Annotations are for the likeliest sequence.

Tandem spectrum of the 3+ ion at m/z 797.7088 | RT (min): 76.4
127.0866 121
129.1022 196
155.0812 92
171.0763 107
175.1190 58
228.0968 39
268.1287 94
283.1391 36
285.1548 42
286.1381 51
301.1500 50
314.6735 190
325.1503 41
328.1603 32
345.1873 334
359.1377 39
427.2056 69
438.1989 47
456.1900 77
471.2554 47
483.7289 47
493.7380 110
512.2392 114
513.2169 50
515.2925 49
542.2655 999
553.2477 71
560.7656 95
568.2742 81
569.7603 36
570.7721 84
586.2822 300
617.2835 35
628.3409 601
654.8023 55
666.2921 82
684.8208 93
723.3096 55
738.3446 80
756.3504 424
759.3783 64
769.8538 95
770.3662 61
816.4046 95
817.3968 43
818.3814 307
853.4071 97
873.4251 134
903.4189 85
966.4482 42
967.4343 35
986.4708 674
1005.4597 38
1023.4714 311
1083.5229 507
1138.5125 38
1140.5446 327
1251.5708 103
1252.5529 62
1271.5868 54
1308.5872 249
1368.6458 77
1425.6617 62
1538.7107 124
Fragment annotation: 175.1190: y1 +R, 345.1873: y3 +P[Oxidation]G, 515.2925: y5 +GL, 628.3409: y6 +P[Oxidation], 314.6735: y6^2+, 759.3783: y7 +M, 816.4046: y8 +G, 873.4251: y9 +G, 986.4708: y10 +P[Oxidation], 493.7380: y10^2+, 1083.5229: y11 +P, 542.2655: y11^2+, 1140.5446: y12 +G, 570.7721: y12^2+, 1271.5868: y13 +M, 1368.6458: y14 +P, 684.8208: y14^2+, 1425.6617: y15 +G, 1538.7107: y16 +P[Oxidation], 769.8538: y16^2+, 818.3814: y17^2+ +P, 903.4189: y19^2+ +P[Oxidation]G, 286.1381: b3 +DGI, 471.2554: b5 +KG, 586.2822: b6 +D, 756.3504: b8 +P[Oxidation]G, 853.4071: b9 +P, 427.2056: b9^2+, 966.4482: b10 +P[Oxidation], 483.7289: b10^2+, 1023.4714: b11 +G, 512.2392: b11^2+, 560.7656: b12^2+ +P, 1251.5708: b13 +M, 1308.5872: b14 +G, 654.8023: b14^2+, 328.1603: y3-17, 268.1287: b3-18, 568.2742: b6-18, 738.3446: b8-18, 1005.4597: b11-18, 617.2835: b13-18^2+, 127.0866: internal GP-28, 155.0812: internal GP, 171.0763: internal P[Oxidation]G, 228.0968: internal P[Oxidation]GG, 301.1500: internal KGD, 325.1503: internal GPP[Oxidation]G, 359.1377: internal P[Oxidation]GGM, 438.1989: internal P[Oxidation]GPP[Oxidation]G, 456.1900: internal P[Oxidation]GPMG
Possible peptides:
#1 DGIKGDP[Oxidation]GPP[Oxidation]GPMGPP[Oxidation]GGMP[Oxidation]GLP[Oxidation]GR: moderate, 75%
#2 something unlisted: very low, 25%
Measured neutral mass: 2390.105 Da

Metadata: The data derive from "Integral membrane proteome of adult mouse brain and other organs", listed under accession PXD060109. The sample was taken from Mus musculus. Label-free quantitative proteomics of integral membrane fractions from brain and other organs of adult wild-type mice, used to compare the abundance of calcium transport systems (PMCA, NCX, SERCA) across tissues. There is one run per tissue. Conditions of this sample: genotype: wild type; material: lung; extract: integral membrane fraction (carbonate-extracted); time: adult. The protease here was trypsin.